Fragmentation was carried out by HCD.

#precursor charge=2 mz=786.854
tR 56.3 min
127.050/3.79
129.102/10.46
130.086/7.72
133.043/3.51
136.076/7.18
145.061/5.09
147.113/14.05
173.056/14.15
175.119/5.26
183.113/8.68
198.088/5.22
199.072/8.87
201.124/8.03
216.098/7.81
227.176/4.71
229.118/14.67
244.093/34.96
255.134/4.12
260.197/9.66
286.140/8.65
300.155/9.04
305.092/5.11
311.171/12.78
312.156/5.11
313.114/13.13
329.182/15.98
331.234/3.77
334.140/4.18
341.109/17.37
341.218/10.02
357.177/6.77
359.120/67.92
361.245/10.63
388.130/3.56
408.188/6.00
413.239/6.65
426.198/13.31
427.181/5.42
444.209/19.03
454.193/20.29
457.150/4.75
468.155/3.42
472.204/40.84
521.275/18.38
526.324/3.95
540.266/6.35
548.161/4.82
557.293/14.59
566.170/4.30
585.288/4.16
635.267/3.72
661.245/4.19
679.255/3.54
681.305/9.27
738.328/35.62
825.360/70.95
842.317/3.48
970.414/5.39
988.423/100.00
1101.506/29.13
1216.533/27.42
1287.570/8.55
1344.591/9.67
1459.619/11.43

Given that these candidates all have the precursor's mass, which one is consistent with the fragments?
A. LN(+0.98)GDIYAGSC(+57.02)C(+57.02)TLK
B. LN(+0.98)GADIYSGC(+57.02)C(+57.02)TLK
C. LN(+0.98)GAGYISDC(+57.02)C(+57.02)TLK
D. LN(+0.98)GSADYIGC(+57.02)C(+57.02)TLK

Option B. Tally of matched b and y ions: 11 for A, 18 for B, 12 for C and 12 for D.

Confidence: high
Fragment annotation:
* 127.050 = internal SG-H2O
* 129.102 = y1-H2O
* 130.086 = y1-NH3
* 133.043 = immonium C(cam)
* 136.076 = immonium Y
* 145.061 = internal SG
* 147.113 = y1
* 173.056 = internal N(+0.98)G
* 201.124 = a2
* 229.118 = b2
* 244.093 = internal N(+0.98)GA
* 260.197 = y2
* 286.140 = b3
* 300.155 = internal ADI
* 305.092 = internal SGC(+57.02)
* 329.182 = a4
* 357.177 = b4
* 359.120 = internal N(+0.98)GAD
* 361.245 = y3
* 444.209 = a5
* 454.193 = b5-H2O
* 468.155 = internal YSGC(+57.02)
* 472.204 = b5
* 521.275 = y4
* 557.293 = a6
* 585.288 = b6
* 681.305 = y5
* 738.328 = y6
* 825.360 = y7
* 970.414 = y8-H2O
* 988.423 = y8
* 1101.506 = y9
* 1216.533 = y10
* 1287.570 = y11
* 1344.591 = y12
* 1459.619 = y13